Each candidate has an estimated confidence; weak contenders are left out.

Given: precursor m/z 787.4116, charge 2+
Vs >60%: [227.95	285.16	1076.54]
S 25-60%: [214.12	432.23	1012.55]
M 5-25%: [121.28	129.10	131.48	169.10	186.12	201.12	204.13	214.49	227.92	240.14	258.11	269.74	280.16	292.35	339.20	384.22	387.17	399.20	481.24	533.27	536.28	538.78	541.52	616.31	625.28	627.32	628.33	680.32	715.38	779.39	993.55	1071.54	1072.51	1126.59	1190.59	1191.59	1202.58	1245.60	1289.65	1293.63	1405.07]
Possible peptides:
1) VNAVNPTVVM[Oxidation]TPMGK [99%]
Formula: C67H116N18O21S2
Calculated mass: 1572.8004 Da
Mass error: +5.2 ppm
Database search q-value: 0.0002
Neutral mass: 1572.809 Da
Residues the ladder does not order: V1-N2, P6-V8, P12-M13, G14-K15
Peak labels: 129.10 -> y1-H2O | 186.12 -> a2 | 201.12 -> TV internal | 204.13 -> y2 | 214.12 -> b2 | 285.16 -> b3 | 384.22 -> b4 | 432.23 -> y4 | 481.24 -> b5-NH3 | 533.27 -> y5 | 538.78 -> y10++ | 616.31 -> y6-CH4SO | 680.32 -> y6 | 715.38 -> y7-CH4SO | 779.39 -> y7 | 1012.55 -> y10-CH4SO | 1076.54 -> y10 | 1126.59 -> y11-CH4SO | 1190.59 -> y11 | 1191.59 -> y11 isotope | 1289.65 -> y12

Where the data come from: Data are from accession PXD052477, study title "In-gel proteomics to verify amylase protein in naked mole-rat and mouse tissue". Organisms in this study: Mus musculus and Heterocephalus glaber. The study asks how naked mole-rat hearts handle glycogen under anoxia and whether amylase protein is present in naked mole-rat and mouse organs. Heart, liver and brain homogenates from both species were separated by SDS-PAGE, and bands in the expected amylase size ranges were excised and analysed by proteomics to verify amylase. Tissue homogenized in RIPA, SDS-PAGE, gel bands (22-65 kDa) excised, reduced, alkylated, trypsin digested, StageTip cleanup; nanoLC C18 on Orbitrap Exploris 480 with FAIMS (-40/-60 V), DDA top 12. Sample details: extract: in-gel tryptic digest. Peptides were produced with trypsin as the protease. Acquisition details: instrument Orbitrap Exploris 480, fragmentation HCD.